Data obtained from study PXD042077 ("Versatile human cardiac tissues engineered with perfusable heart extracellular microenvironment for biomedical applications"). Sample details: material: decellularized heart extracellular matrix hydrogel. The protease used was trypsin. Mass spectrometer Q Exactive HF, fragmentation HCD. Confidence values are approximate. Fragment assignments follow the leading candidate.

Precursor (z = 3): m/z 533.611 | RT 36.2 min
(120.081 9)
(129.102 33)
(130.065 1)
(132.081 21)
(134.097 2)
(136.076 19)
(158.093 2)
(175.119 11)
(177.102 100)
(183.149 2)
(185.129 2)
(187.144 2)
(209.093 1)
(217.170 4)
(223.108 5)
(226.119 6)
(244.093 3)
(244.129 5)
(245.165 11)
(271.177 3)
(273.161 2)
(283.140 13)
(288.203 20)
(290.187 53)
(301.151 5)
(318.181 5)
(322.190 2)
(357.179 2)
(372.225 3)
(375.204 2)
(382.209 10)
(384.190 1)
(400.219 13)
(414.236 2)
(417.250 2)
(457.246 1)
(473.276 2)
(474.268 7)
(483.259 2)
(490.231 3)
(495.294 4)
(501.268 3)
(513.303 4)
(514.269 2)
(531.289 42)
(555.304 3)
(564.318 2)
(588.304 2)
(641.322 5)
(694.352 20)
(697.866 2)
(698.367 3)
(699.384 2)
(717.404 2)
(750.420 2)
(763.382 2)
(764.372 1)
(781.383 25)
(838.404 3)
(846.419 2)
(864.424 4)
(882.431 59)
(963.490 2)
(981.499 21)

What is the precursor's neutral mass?
1597.811 Da, which is the difference m/z − 1.00728 multiplied by 3.

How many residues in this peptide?
14 residues.

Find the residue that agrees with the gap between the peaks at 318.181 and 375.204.
For a gap of 57.023, the match is glycine (G), with residue mass 57.021.

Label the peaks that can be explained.
175.119 y1
288.203 y2
417.250 y3
474.268 y4
531.289 y5
694.352 y6
781.383 y7
882.431 y8
981.499 y9
555.304 y10++
641.322 y12++
697.866 y13++
318.181 b2
375.204 b3
490.231 b4
158.093 y1-NH3
271.177 y2-NH3
400.219 y3-NH3
457.246 y4-NH3
763.382 y7-H2O
864.424 y8-H2O
963.490 y9-H2O
301.151 b5-NH3++
699.384 b6-H2O
177.102 a1
290.187 a2
244.093 int. GGE
244.129 int. DK
357.179 int. GGEL
414.236 int. LGDK
120.081 immonium F
136.076 immonium Y
698.367 y13++ iso1

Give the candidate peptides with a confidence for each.
- (+57.02)-FLGDKVTSYGGELR (confidence 90%)